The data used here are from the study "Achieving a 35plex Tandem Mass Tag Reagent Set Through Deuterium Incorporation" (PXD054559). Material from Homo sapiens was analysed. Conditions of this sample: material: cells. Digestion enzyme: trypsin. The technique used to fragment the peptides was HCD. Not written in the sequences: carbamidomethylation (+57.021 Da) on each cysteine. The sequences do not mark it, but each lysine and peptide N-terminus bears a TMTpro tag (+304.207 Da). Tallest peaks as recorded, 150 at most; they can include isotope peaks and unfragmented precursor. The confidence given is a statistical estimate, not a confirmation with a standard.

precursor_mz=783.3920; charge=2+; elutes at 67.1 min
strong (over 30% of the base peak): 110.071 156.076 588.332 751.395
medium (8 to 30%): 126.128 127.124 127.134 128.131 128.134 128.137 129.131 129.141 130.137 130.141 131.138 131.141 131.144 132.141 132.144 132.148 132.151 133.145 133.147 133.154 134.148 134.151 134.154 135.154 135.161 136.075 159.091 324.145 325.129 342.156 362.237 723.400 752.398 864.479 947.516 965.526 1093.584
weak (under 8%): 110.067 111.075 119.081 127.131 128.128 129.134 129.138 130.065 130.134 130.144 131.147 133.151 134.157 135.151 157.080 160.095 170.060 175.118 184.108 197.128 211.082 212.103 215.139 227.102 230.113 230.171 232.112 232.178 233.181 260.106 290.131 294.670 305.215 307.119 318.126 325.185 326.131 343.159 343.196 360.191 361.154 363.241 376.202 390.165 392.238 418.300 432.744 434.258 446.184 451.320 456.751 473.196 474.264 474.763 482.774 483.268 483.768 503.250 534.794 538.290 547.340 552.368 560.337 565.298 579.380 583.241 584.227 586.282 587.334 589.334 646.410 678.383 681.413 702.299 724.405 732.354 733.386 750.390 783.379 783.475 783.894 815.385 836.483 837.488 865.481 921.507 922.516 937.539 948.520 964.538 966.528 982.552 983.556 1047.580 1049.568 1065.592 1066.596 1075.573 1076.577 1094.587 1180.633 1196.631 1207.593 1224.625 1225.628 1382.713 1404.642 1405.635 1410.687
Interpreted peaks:
y1: 156.076
y2: 342.156
y3: 473.196
y5: 702.299
y6: 815.385
b1: 362.237
b3: 588.332
b4: 751.395
b5: 864.479
b6: 965.526
b7: 1093.584
b8: 1224.625
y2-H2O: 324.145
y4-H2O: 583.241
y4-NH3: 584.227
b4-H2O: 733.386
b6-H2O: 947.516
b7-H2O: 1075.573
b8-NH3: 1207.593
a3: 560.337
a4: 723.400
a5: 836.483
a7: 1065.592
a8: 1196.631
internal-LT-H2O: 197.128
internal-TQ-H2O: 212.103
internal-LT: 215.139
internal-PE: 227.102
internal-TQ: 230.113
internal-QM-CO: 232.112
internal-QM: 260.106
internal-MW-CO: 290.131
internal-MW: 318.126
internal-LTQ-H2O: 325.185
internal-LTQ: 343.196
internal-TQM: 361.154
internal-PEY: 390.165
internal-QMW: 446.184
internal-PEYL: 503.250
internal-PEYLTQ: 732.354
immonium H: 110.071
immonium Y: 136.075
immonium W: 159.091
cleaved tag: 305.215
reporter: 126.128
reporter: 127.124
reporter: 127.131
reporter: 127.134
reporter: 128.128
reporter: 128.131
reporter: 128.134
reporter: 128.137
reporter: 129.131
reporter: 129.134
reporter: 129.138
reporter: 129.141
reporter: 130.134
reporter: 130.137
reporter: 130.141
reporter: 130.144
reporter: 131.138
reporter: 131.141
reporter: 131.144
reporter: 131.147
reporter: 132.141
reporter: 132.144
reporter: 132.148
reporter: 132.151
reporter: 133.145
reporter: 133.147
reporter: 133.151
reporter: 133.154
reporter: 134.148
reporter: 134.151
reporter: 134.154
reporter: 134.157
reporter: 135.151
reporter: 135.154
reporter: 135.161
immonium H isotope: 111.075
y1 isotope: 157.080
immonium W isotope: 160.095
y2 isotope: 343.159
b1 isotope: 363.241
b3 isotope: 589.334
a4 isotope: 724.405
b4 isotope: 752.398
a5 isotope: 837.488
b5 isotope: 865.481
b6-H2O isotope: 948.520
b6 isotope: 966.528
a7 isotope: 1066.596
b7-H2O isotope: 1076.577
b7 isotope: 1094.587
b8 isotope: 1225.628
Possible identities: {"GPEYLTQMWH": "99%"}
Modifications: only the fixed ones; Molecular formula: C66[13C]7H105N15[15N]2O19S; Precursor mass error: +1.6 ppm; Share of listed intensity explained: 87%; Bonds covered: 8 of 9; Taxon: Homo sapiens; Observed mass: 1564.769 Da; Peptide ends: one end was not made by the enzyme; Order not shown by the fragments: P2-E3